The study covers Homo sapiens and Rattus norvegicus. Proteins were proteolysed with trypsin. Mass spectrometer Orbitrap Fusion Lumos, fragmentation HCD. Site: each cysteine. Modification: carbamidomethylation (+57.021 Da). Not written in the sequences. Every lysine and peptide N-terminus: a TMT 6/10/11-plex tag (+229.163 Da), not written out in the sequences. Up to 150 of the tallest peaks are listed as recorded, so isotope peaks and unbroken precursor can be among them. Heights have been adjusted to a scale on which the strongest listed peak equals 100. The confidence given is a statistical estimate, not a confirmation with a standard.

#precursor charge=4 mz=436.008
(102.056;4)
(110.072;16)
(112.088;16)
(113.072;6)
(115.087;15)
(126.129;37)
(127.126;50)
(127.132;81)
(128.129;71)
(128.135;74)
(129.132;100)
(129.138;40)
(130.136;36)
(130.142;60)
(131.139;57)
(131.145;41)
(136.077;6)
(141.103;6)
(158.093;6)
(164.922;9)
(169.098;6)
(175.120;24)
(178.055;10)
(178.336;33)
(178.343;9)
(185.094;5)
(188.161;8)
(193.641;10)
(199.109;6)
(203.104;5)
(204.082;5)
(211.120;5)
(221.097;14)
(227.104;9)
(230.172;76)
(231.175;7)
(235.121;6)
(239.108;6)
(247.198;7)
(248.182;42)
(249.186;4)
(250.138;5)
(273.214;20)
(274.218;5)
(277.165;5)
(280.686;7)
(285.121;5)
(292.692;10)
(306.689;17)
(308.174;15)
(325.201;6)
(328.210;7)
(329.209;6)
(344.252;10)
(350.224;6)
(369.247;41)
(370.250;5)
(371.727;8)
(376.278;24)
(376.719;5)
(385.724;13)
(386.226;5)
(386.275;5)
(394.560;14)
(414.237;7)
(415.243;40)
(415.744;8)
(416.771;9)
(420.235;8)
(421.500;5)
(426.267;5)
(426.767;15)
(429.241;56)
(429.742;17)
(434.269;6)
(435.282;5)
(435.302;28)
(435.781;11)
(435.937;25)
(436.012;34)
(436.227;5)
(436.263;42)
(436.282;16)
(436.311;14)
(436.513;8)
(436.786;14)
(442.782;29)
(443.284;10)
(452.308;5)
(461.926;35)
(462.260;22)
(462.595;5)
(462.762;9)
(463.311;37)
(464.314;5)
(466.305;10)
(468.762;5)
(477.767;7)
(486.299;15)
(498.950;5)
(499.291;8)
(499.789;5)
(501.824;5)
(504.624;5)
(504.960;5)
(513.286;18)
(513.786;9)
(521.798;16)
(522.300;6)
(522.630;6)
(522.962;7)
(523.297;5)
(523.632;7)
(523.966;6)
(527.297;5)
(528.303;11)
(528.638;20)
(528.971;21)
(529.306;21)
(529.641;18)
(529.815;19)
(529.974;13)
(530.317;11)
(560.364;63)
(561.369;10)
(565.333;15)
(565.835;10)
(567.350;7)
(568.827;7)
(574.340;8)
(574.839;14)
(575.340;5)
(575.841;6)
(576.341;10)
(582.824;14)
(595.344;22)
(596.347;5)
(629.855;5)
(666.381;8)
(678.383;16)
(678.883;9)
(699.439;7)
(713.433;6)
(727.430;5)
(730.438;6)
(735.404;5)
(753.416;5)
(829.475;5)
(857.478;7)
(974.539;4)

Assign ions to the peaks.
Imm-E = 102.056, Imm-R-NH3 = 112.088, tag reporter = 126.129, tag reporter = 127.126, tag reporter = 127.132, tag reporter = 128.129, tag reporter = 128.135, tag reporter = 129.132, tag reporter = 129.138, tag reporter = 130.136, tag reporter = 130.142, tag reporter = 131.139, tag reporter = 131.145, b1 2+ = 193.641, tag ion = 230.172, tag ion isotope = 231.175, y3 2+ = 280.686, b3 2+ = 306.689, int PAR = 325.201, y4-NH3 2+ = 350.224, y1 = 376.278, b5-H2O 2+ = 376.719, b5 2+ = 385.724, b5 2+ isotope = 386.226, b1 = 386.275, b9 3+ = 394.560, b6 2+ = 429.241, b6 2+ isotope = 429.742, y6-NH3 2+ = 434.269, parent 4+ = 436.012, parent 4+ isotope = 436.263, parent 4+ 2nd isotope = 436.513, y6 2+ = 442.782, y6 2+ isotope = 443.284, y2 = 463.311, y2 isotope = 464.314, b2-NH3 = 466.305, b7-H2O 2+ = 468.762, b7 2+ = 477.767, y7 2+ = 486.299, b8 2+ = 513.286, b8 2+ isotope = 513.786, y8 2+ = 529.815, y8 2+ isotope = 530.317, y3 = 560.364, y3 isotope = 561.369, y9 2+ = 565.333, y9 2+ isotope = 565.835, b9-NH3 2+ = 582.824, b3-NH3 = 595.344, b3-NH3 isotope = 596.347, y10 2+ = 629.855, b4-NH3 = 666.381, y11 2+ = 678.383, y11 2+ isotope = 678.883, y4-NH3 = 699.439, b5-NH3 = 753.416, a6 = 829.475, b6 = 857.478

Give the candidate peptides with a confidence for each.
RPEASSPARPSK
Certainty: 99%

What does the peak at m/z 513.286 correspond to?
m/z 513.286 is b8 2+: the first 8 residues (RPEASSPA), charge 2+.

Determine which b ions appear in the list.
b1, b3, b5, b6, b7, b8 and b9.

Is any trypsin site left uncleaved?
The peptide contains none.

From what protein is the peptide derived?
Receptor-type tyrosine-protein phosphatase N2 (PTPRN2, Q92932, Homo sapiens), residues 119 to 130.